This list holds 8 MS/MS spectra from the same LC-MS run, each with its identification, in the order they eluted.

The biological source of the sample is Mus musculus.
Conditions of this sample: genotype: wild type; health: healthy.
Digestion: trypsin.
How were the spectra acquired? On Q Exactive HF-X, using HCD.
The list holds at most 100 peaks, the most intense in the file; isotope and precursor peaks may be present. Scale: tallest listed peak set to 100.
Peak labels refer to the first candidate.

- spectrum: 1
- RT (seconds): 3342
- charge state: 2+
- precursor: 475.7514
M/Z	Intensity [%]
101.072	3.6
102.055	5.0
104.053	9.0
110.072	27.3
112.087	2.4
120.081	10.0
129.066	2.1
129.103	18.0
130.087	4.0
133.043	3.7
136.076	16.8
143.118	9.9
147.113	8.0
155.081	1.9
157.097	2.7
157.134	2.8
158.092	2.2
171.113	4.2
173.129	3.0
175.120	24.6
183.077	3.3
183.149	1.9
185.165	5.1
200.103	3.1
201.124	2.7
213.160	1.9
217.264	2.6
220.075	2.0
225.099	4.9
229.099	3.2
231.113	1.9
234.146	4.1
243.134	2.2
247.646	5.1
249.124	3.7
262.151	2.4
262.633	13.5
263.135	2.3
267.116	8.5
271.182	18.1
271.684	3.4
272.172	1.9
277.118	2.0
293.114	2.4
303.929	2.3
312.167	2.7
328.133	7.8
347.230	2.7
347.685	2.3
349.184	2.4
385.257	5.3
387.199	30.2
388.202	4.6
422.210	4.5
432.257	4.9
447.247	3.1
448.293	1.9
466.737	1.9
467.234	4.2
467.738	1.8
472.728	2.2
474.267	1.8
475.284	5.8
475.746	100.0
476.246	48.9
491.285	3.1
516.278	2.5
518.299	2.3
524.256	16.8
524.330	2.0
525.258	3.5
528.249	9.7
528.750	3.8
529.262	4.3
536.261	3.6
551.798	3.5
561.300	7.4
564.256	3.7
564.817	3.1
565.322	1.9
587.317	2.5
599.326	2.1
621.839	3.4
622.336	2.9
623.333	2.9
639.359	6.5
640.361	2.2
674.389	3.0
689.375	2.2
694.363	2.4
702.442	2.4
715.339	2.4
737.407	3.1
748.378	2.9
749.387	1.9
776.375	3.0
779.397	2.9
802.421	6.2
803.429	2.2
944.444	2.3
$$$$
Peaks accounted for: a1+ = 102.055; imm. R-NH3 = 112.087; imm. F = 120.081; y1-NH3+ = 158.092; y1+ = 175.120; a2+ = 249.124; y2+ = 262.151; b2+ = 277.118; y4+ = 432.257; precursor-NH3++ = 467.234; precursor-NH3++ M+1 = 467.738; y5+ = 561.300; y6+ = 674.389; b7+ = 776.375
Suggested sequence: EFIEAVSR
How sure: 98%
Chemical formula: C42H67N11O14
Calculated mass: 949.4869 Da
Precursor mass error: +1.4 ppm
Intensity explained: 12%
Protein match: Protein DOP1B (Dop1b, Q3UHQ6)
Order not fixed by the main ion series: E1-F2, A5-V6

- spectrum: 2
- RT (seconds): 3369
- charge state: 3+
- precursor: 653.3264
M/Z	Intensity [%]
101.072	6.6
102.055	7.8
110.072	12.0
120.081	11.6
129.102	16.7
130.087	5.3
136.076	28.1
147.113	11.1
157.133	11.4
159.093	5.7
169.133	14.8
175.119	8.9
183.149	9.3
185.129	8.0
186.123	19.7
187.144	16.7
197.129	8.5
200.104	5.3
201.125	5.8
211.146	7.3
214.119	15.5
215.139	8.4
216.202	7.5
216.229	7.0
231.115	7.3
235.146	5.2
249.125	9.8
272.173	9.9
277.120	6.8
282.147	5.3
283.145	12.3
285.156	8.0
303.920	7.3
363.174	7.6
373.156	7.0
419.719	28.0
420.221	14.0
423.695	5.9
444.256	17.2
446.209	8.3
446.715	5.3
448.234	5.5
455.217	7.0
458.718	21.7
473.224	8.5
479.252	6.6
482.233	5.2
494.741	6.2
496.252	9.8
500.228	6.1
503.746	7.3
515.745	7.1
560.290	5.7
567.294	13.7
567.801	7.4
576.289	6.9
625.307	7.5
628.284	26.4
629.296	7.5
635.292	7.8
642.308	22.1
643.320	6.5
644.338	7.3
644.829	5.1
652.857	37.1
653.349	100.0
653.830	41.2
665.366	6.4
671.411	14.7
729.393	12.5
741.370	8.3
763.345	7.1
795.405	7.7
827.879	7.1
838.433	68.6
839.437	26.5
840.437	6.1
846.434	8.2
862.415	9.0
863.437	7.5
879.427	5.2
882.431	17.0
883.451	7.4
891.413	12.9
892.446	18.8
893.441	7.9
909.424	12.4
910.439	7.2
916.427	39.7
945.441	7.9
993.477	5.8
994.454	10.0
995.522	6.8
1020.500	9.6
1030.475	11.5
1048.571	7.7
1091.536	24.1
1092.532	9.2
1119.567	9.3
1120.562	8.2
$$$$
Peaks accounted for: imm. Q = 101.072; imm. E = 102.055; imm. H = 110.072; y1-H2O+ = 129.102; y1-NH3+ = 130.087; y1+ = 147.113; a2+ = 169.133; b2+ = 197.129; y3++ = 200.104; b9-H2O++ = 473.224; b9++ = 482.233; y4+ = 496.252; y5+ = 625.307; b6+ = 635.292; b7+ = 763.345; y7+ = 795.405; b8+ = 862.415; y8+ = 882.431; b9-H2O+ = 945.441; y9+ = 995.522
Suggested sequence: VPGHEDQVTISGLEPDHK
How sure: 90%
Chemical formula: C84H132N24O30
Calculated mass: 1956.9541 Da
Precursor mass error: +1.7 ppm
Intensity explained: 15%
Order not fixed by the main ion series: V1-P2, G3-D6, G12-L13, D16-H17
Probable co-eluting peptide: YAHQQPPSPLPVYSSSAK (3+, m/z 653.00): y5+ = 479.252; b4+ = 500.228; b5+ = 628.284; y8+ = 838.433; b8+ = 909.424; y10+ = 1048.571; b10+ = 1119.567

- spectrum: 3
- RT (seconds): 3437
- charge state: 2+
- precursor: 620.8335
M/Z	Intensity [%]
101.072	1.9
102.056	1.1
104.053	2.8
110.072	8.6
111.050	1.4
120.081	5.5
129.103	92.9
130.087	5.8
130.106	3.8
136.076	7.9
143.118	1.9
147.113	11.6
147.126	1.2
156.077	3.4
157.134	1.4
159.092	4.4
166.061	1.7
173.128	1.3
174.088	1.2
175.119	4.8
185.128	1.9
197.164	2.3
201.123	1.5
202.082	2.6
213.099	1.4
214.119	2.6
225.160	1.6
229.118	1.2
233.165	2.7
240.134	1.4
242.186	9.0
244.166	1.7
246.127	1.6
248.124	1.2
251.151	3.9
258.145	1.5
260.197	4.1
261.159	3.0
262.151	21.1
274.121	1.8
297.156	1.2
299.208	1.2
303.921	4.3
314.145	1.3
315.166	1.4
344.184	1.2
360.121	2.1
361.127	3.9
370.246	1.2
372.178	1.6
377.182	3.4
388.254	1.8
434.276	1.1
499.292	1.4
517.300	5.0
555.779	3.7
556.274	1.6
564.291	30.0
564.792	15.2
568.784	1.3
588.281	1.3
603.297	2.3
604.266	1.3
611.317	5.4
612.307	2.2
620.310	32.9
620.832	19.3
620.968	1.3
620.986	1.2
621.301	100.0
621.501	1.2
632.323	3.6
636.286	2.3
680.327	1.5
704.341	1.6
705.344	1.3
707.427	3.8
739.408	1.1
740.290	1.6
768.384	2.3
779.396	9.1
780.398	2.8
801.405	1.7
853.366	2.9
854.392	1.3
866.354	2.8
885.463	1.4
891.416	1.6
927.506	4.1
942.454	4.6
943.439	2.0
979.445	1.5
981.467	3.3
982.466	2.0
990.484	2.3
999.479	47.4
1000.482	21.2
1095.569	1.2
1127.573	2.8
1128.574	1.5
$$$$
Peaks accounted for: imm. Q = 101.072; imm. E = 102.056; imm. F = 120.081; y1-H2O+ = 129.103; y1-NH3+ = 130.087; y1-H2O+ M+1 = 130.106; imm. Y = 136.076; y1+ = 147.113; b2-NH3+ = 225.160; b2+ = 242.186; y2+ = 260.197; b3+ = 299.208; y3-H2O+ = 370.246; y3+ = 388.254; y4-H2O+ = 499.292; y4+ = 517.300; y9-NH3++ = 555.779; y9++ = 564.291; y9++ M+1 = 564.792; precursor++ = 620.832; y5+ = 632.323; y6+ = 779.396; y6+ M+1 = 780.398; y7+ = 942.454; b8+ = 981.467; b8+ M+1 = 982.466; y8+ = 999.479; y8+ M+1 = 1000.482; y9+ = 1127.573; y9+ M+1 = 1128.574
Suggested sequence: IKGYFDEQLK
How sure: 99%
Chemical formula: C58H89N13O17
Calculated mass: 1239.6499 Da
Precursor mass error: +2.0 ppm
Intensity explained: 52%
Protein match: Large ribosomal subunit protein mL49 (Mrpl49, Q9CQ40)
Order not fixed by the main ion series: none

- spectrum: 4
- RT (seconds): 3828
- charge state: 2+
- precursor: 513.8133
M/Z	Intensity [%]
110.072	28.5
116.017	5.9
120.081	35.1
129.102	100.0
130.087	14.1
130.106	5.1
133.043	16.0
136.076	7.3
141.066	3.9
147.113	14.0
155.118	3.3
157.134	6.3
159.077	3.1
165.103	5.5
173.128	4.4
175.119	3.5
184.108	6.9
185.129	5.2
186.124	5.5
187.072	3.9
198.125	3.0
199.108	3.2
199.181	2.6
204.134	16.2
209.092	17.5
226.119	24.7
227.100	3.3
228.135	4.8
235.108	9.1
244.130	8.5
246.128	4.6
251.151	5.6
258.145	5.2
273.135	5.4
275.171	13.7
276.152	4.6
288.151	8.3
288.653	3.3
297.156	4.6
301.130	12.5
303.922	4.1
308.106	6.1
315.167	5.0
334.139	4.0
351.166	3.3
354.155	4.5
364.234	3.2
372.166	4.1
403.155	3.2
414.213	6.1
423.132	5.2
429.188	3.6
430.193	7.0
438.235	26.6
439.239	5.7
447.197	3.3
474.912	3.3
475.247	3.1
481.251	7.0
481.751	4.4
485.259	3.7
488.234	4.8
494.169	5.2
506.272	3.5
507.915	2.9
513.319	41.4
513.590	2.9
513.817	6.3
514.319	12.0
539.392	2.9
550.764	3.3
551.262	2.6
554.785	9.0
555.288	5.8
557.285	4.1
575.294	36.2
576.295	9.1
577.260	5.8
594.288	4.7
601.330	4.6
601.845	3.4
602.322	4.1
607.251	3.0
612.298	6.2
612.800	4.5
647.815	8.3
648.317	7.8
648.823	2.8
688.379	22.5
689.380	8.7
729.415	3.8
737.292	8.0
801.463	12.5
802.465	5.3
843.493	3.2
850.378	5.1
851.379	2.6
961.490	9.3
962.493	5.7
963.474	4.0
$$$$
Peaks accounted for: y1-H2O+ = 129.102; y1-NH3+ = 130.087; y1-H2O+ M+1 = 130.106; y1+ = 147.113; a2+ = 157.134; b2+ = 185.129; y2-H2O+ = 258.145; y2+ = 276.152; y4+ = 488.234; precursor++ = 513.817; b5+ = 539.392; y6+ = 729.415
Suggested sequence: LAIKLPDEK
How sure: 90%
Chemical formula: C47H83N11O14
Calculated mass: 1025.6121 Da
Precursor mass error: -0.0 ppm
Intensity explained: 20%
Protein match: ATP-dependent 6-phosphofructokinase, platelet type (Pfkp, Q9WUA3)
Order not fixed by the main ion series: L1-A2, K4-L5, P6-D7
Probable co-eluting peptide: DKADFC[+57.0215]IIHYAGK (3+, m/z 513.25): y2+ = 204.134; b2+ = 244.130; y3+ = 275.171; b3+ = 315.167; b4+ = 430.193; y4+ = 438.235; y5+ = 575.294; b5+ = 577.260; y6+ = 688.379; b6+ = 737.292; y7+ = 801.463; b7+ = 850.378; y8+ = 961.490

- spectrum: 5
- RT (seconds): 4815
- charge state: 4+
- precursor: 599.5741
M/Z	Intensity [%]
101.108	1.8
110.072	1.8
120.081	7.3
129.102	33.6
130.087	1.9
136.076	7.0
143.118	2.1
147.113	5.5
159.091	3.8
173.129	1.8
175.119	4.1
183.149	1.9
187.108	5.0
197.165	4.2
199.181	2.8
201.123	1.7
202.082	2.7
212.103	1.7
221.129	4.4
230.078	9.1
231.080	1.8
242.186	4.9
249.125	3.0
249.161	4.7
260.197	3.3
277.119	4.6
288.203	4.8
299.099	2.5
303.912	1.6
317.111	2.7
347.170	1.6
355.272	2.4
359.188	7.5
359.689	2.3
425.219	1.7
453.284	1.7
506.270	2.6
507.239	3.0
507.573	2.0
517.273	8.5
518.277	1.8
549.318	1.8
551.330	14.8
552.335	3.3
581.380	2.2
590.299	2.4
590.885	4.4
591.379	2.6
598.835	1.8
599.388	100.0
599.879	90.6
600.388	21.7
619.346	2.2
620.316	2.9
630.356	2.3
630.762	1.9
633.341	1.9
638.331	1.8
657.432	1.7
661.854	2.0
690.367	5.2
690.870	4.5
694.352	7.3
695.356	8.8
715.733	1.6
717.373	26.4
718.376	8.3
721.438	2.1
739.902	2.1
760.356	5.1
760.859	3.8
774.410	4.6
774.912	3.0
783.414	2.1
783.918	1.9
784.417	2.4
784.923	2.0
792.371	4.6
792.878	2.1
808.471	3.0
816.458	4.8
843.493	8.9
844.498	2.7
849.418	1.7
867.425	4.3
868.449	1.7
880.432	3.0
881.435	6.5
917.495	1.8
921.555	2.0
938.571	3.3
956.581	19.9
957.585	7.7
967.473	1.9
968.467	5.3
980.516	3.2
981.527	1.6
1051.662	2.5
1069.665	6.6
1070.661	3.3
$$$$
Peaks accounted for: a1+ = 101.108; imm. H = 110.072; imm. F = 120.081; imm. W = 159.091; y1+ = 175.119; y6++ = 359.188; y6++ M+1 = 359.689; y4+ = 506.270; y5+ = 620.316; b11++ = 633.341; b12++ = 661.854; b13++ = 690.367; b13++ M+1 = 690.870; y6+ = 717.373; y6+ M+1 = 718.376; b14++ = 739.902; b15-H2O++ = 774.410; b15-H2O++ M+1 = 774.912; b15++ = 783.414; b15++ M+1 = 783.918; b15++ M+2 = 784.417; b15++ M+3 = 784.923; y8+ = 917.495; b19-NH3++ = 980.516
Suggested sequence: KPVKHTAMVSWGGVSIPNSPFR
How sure: 90%
Chemical formula: C109H171N31O28S
Calculated mass: 2394.2631 Da
Precursor mass error: +1.8 ppm
Intensity explained: 17%
Protein match: Filamin-A (Flna, Q8BTM8)
Order not fixed by the main ion series: K1-W11, S19-F21

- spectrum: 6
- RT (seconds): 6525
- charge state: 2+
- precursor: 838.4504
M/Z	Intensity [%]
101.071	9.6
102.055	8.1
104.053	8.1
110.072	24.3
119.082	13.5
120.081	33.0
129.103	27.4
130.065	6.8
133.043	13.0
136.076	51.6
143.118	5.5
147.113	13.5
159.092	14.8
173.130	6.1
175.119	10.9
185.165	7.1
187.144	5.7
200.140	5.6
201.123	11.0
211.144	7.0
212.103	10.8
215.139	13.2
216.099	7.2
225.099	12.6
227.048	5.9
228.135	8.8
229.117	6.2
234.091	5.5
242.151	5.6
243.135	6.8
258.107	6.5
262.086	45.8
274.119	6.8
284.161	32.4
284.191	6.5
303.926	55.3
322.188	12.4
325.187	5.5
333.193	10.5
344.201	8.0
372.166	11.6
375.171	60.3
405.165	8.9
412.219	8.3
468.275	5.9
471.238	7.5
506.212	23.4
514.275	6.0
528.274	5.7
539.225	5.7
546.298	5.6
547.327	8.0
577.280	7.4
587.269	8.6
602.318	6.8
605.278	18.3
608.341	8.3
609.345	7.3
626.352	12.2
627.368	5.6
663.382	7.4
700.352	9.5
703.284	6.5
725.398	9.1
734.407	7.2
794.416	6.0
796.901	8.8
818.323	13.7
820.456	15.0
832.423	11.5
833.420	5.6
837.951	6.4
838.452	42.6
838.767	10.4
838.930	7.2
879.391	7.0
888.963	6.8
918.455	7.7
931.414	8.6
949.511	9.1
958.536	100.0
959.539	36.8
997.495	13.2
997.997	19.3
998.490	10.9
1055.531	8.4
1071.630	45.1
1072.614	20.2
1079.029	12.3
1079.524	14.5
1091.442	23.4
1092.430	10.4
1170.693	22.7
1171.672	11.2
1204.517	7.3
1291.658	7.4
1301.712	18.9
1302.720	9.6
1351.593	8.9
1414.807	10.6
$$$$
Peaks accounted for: imm. Q = 101.071; imm. M = 104.053; y1-H2O+ = 129.103; imm. C(cam) = 133.043; y1+ = 147.113; imm. W = 159.092; a2+ = 234.091; b2+ = 262.086; PSV internal = 284.161; y2+ = 333.193; LMV internal = 344.201; b3+ = 375.171; C[+57.0215]LM internal = 405.165; PSVQ internal = 412.219; b4+ = 506.212; y4+ = 547.327; b5-H2O+ = 587.269; b5+ = 605.278; PSVQTI internal = 626.352; b6-H2O+ = 700.352; precursor++ = 838.452; y8+ = 958.536; y8+ M+1 = 959.539; y9+ = 1071.630; y10+ = 1170.693; y12+ = 1414.807
Suggested sequence: TC[+57.0215]LMVLPSVQTIWK
How sure: 99%
Chemical formula: C76H126N18O20S2
Calculated mass: 1674.8837 Da
Precursor mass error: +1.5 ppm
Intensity explained: 43%
Protein match: Caveolin-2 (Cav2, Q9WVC3)
Order not fixed by the main ion series: T1-C2, P7-Q10, T11-I12

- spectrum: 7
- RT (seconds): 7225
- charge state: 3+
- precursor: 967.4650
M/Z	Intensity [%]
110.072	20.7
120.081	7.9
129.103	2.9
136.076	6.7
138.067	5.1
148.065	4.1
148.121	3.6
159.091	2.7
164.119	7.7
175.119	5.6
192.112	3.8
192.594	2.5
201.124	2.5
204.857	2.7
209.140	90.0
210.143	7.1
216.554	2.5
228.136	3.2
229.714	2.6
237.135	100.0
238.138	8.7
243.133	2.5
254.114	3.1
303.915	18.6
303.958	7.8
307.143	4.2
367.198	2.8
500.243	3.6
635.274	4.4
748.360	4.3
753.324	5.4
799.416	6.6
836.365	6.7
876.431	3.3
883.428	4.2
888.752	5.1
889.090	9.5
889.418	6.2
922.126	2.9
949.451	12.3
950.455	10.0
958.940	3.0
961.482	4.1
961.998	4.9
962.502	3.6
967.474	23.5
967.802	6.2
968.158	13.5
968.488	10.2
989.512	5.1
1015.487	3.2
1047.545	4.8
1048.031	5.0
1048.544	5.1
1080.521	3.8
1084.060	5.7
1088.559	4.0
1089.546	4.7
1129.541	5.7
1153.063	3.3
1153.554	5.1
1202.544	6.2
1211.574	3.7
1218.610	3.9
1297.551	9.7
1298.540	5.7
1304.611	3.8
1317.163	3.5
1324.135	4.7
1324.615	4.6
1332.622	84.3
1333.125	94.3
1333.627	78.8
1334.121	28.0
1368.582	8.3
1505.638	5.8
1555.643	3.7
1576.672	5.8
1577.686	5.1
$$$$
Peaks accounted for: imm. H = 110.072; imm. F = 120.081; y1+ = 175.119; a2+ = 209.140; a2+ M+1 = 210.143; b2+ = 237.135; b2+ M+1 = 238.138; y14++ = 753.324; y8+ = 836.365; y24+++ = 888.752; y24+++ M+1 = 889.090; y24+++ M+2 = 889.418; y9+ = 949.451; y9+ M+1 = 950.455; y18++ = 958.940; y19++ = 1015.487; y20-NH3++ = 1080.521; y21++ = 1153.063; b21-NH3++ = 1153.554; y12+ = 1297.551; y24++ = 1332.622; y24++ M+1 = 1333.125; y24++ M+2 = 1333.627; y24++ M+3 = 1334.121; y13+ = 1368.582; y14+ = 1505.638; y15+ = 1576.672; y15+ M+1 = 1577.686
Suggested sequence: HVPFDQFIQLVAHAGC[+57.0215]MIGNSSC[+57.0215]GVR
How sure: 90%
Chemical formula: C125H194N38O36S3
Calculated mass: 2899.3680 Da
Precursor mass error: +1.8 ppm
Intensity explained: 70%
Protein match: Bifunctional UDP-N-acetylglucosamine 2-epimerase/N-acetylmannosamine kinase (Gne, Q91WG8)
Order not fixed by the main ion series: H1-V2, P3-D5, Q6-F7, Q9-V11, G15-M17, G19-V25

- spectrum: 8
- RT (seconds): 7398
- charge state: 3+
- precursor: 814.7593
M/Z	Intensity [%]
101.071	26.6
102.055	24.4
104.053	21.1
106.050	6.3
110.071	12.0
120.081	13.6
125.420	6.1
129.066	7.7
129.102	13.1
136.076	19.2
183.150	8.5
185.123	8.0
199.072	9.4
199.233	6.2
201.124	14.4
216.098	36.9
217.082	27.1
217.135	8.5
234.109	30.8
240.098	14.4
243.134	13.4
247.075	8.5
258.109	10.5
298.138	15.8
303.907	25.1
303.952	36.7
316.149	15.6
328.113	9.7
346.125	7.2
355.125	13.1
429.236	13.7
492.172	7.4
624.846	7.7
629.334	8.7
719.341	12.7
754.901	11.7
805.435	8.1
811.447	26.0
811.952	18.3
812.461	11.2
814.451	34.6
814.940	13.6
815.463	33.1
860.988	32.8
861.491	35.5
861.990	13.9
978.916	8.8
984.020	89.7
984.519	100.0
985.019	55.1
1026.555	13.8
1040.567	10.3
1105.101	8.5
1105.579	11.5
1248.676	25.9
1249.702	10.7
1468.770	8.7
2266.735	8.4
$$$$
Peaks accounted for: imm. Q = 101.071; imm. E = 102.055; imm. M = 104.053; y1+ = 106.050; imm. H = 110.071; imm. Y = 136.076; SL internal = 201.124; y2-H2O+ = 216.098; y2-NH3+ = 217.082; y2+ = 234.109; EQ-H2O internal = 240.098; EI internal = 243.134; MD internal = 247.075; EQ internal = 258.109; b3-H2O+ = 298.138; b3+ = 316.149; y3-NH3+ = 346.125; b4+ = 429.236; b11++ = 624.846; PYLVMD internal = 719.341; b13++ = 754.901; b14++ = 811.447; b14++ M+1 = 811.952; b14++ M+2 = 812.461; b15++ = 860.988; b15++ M+1 = 861.491; b15++ M+2 = 861.990; b17++ = 984.020; b17++ M+1 = 984.519; b17++ M+2 = 985.019; b18++ = 1040.567; b19++ = 1105.101; b11+ = 1248.676
Suggested sequence: DSLLQALKEIHPYLVMDLEQS
How sure: 99%
Chemical formula: C109H176N26O35S
Calculated mass: 2441.2512 Da
Precursor mass error: +2.0 ppm
Intensity explained: 70%
Protein match: Apoptosis-associated speck-like protein containing a CARD (Pycard, Q9EPB4)
Order not fixed by the main ion series: D1-L3, Q5-H11, P12-Y13, M16-D17